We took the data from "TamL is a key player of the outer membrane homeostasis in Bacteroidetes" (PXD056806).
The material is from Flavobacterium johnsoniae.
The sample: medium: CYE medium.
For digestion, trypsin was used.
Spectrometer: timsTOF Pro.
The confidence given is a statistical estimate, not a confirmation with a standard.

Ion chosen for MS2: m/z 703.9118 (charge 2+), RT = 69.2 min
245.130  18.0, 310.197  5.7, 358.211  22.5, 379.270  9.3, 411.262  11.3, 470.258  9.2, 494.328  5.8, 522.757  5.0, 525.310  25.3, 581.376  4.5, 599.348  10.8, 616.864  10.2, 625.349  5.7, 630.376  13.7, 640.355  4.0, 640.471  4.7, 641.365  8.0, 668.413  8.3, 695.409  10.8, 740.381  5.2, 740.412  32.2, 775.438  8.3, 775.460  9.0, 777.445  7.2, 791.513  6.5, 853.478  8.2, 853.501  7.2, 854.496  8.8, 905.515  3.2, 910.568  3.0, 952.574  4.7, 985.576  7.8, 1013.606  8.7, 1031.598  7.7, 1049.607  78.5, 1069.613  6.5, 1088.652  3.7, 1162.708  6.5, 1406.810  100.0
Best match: FPIPVITGIGHQK
Confidence: 99%
Other contenders: none close
Elemental formula: C67H107N17O16 | Calculated monoisotopic mass: 1405.8082 Da | Precursor error: +0.6 ppm | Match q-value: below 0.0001 | Order taken from the database: T7-K13
Ions assigned:
- y(10), 1049.607
- y(7), 740.412
- y(10)^2, 525.310
- b(3), 358.211
- b(2), 245.130
- y(12)^2, 630.376
- internal PVIT, 411.262
- parent-17^2, 695.409
- y(8), 853.478
- y(10)-18, 1031.598
- y(11), 1162.708
- y(9), 952.574